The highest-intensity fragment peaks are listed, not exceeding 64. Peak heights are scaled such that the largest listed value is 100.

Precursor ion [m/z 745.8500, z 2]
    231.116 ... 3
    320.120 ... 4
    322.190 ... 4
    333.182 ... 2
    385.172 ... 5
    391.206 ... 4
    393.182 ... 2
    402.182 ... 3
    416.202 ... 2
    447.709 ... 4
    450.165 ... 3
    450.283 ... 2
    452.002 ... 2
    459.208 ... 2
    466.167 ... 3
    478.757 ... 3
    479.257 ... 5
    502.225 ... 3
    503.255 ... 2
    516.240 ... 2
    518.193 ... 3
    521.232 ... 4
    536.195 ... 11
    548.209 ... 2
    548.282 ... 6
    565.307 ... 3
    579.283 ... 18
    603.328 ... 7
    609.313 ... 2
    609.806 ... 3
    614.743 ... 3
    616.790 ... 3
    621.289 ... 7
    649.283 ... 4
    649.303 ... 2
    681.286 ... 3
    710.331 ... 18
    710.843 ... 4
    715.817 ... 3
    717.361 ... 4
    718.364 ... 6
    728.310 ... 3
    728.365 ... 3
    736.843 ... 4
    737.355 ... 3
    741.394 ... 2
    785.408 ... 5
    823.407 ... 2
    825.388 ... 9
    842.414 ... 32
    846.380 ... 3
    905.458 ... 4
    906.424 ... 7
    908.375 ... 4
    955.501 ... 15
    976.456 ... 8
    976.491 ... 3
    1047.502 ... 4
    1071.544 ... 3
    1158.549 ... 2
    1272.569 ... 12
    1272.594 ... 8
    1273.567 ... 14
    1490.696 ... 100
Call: AFDSDLGGYDKFR
ID confidence: 0.99
Other contenders: -
Error: +1.1 ppm; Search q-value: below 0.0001; Species: Brucella abortus; Stretches of unproven order: S4-D5, F12-R13
Fragment annotation: 1490.696 (parent); 842.414 (y7); 710.331 (y12(2+)); 579.283 (y10(2+)); 955.501 (y8); 536.195 (b5); 825.388 (y7-NH3); 1272.594 (y11); 621.289 (a6); 548.282 (y4-NH3); 785.408 (y6); 908.375 (b9-H2O); 322.190 (y2); 649.283 (b6); 736.843 (parent-H2O(2+)); 565.307 (y4); 518.193 (b5-H2O); 728.365 (y5); 450.283 (y3)

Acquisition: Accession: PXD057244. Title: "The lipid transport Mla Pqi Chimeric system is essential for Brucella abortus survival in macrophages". Material from Brucella abortus was analysed. The protease used was trypsin. Mass spectrometer used: timsTOF Pro.